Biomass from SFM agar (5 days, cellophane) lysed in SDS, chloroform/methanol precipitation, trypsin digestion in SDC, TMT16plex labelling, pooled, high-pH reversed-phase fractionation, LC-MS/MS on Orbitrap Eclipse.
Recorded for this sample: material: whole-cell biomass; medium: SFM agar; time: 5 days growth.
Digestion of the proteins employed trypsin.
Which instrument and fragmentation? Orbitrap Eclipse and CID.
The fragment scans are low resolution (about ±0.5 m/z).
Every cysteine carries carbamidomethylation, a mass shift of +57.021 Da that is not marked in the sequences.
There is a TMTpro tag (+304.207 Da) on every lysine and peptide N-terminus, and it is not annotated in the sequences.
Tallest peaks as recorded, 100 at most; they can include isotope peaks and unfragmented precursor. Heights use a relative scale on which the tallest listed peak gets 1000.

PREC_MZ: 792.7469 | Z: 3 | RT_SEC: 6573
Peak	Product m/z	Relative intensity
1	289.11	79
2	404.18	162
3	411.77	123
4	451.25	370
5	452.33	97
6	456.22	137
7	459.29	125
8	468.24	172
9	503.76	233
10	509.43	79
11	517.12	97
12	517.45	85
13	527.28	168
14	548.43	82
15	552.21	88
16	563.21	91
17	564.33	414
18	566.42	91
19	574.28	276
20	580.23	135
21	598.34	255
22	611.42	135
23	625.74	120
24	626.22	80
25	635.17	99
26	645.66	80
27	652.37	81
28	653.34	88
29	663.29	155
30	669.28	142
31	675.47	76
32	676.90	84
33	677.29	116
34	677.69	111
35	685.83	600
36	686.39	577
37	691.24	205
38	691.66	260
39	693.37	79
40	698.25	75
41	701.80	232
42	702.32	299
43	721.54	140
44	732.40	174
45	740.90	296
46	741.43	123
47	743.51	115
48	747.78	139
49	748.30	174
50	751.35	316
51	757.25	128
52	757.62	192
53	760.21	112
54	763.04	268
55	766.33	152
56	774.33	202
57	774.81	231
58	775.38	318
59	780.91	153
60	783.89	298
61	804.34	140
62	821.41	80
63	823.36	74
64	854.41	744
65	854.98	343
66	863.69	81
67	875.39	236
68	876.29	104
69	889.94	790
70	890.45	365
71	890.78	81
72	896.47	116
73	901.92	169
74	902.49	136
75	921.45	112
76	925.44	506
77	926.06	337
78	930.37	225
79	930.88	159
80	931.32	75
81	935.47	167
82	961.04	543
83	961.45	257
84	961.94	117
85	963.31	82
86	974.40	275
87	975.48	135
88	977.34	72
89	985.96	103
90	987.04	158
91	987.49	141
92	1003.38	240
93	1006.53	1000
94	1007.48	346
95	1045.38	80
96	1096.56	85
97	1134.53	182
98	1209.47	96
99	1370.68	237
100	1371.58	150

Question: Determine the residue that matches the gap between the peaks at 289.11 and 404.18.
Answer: Subtraction gives 115.07, which matches the residue mass of aspartate (D) (115.03).

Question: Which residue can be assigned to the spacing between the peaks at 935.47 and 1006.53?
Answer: Observed difference: 71.06. Matching residue: alanine (A). Residue mass: 71.04.

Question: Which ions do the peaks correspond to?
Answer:
* 289.11 = y2
* 404.18 = y3
* 517.12 = y4
* 574.28 = y5
* 760.21 = y6
* 875.39 = y7
* 974.40 = y8
* 1370.68 = y11
* 685.83 = y11(2+)
* 963.31 = y17(2+)
* 509.43 = b2
* 935.47 = b6
* 1006.53 = b7
* 645.66 = b9(2+)
* 701.80 = b10(2+)
* 751.35 = b11(2+)
* 901.92 = b13(2+)
* 930.37 = b14(2+)
* 987.04 = b15(2+)
* 804.34 = b5-H2O
* 721.54 = y12(2+) or b4
* 876.29 = y7 iso1
* 975.48 = y8 iso1
* 1007.48 = b7 iso1
* 1371.58 = y11 iso1

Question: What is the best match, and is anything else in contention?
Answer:
1. FGPDTLAPWLVDWGLDNR (prob. 99%)

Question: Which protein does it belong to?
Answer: Glutamine synthetase family protein (KY5_2596, A0A291Q867), residues 324 to 341.

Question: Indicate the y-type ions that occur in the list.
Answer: y2, y3, y4, y5, y6, y7, y8, y11 and y17.

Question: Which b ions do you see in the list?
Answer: b2, b6, b7, b9, b10, b11, b13, b14 and b15.

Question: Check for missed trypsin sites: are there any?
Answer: No missed sites.